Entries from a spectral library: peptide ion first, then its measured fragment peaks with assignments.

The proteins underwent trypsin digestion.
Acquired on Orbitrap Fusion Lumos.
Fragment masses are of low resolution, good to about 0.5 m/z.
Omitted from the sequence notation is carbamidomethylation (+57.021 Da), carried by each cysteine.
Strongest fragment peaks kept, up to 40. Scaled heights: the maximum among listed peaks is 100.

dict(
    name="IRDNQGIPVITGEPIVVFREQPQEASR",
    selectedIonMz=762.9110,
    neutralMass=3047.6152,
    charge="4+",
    masses=np.array([169.26,197.18,310.28,342.62,371.26,385.42,447.99,497.51,552.71,597.35,624.53,655.53,674.42,684.43,723.40,724.00,726.58,745.58,751.74,769.51,780.22,797.51,817.68,828.72,893.21,912.76,921.79,963.25,965.54,972.29,993.62,1019.79,1028.83,1055.61,1065.59,1078.79,1106.69,1117.96,1126.87,1393.78]),
    heights=np.array([4,6,4,4,3,3,5,3,7,5,4,5,5,26,5,10,4,6,10,23,7,53,3,78,11,3,63,4,7,87,19,4,75,4,4,15,8,6,100,7]),
    label=["","","","","","b3","b8^2","b9^2","y14^3","","y10^2","","","b6","y12^2","","","","y20^3","a7","y13^2","b7","","y14^2","y15^2","y16-18^2","y16^2","y17-18^2","","y17^2","b9","y18-18^2","y18^2","","","","b10","","y20^2","b13"]
)
Chance of being right: 0.99

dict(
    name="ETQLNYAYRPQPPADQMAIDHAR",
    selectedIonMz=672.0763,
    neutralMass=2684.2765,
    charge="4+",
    masses=np.array([210.07,323.15,341.25,498.28,509.16,597.05,604.47,611.43,615.51,631.81,632.47,646.58,652.03,654.17,661.52,663.59,682.44,685.38,700.60,701.37,738.59,776.29,779.43,796.56,813.49,833.55,851.41,862.57,893.55,925.55,933.24,934.08,941.63,944.59,969.30,1050.82,1055.69,1057.59,1107.86,1171.71]),
    heights=np.array([22,31,38,23,24,74,27,42,71,26,40,42,25,29,73,51,62,77,23,32,52,29,26,29,100,45,23,22,35,26,22,34,23,86,60,41,22,31,22,25]),
    label=["","","b3-18","y4","","","","y5","","","","y17^3","","","y12^2","","y6","","","","","","","y7-17","y7","","","","","","","","y8","","y17^2","y18^2","","","y19^2",""]
)
Chance of being right: 0.99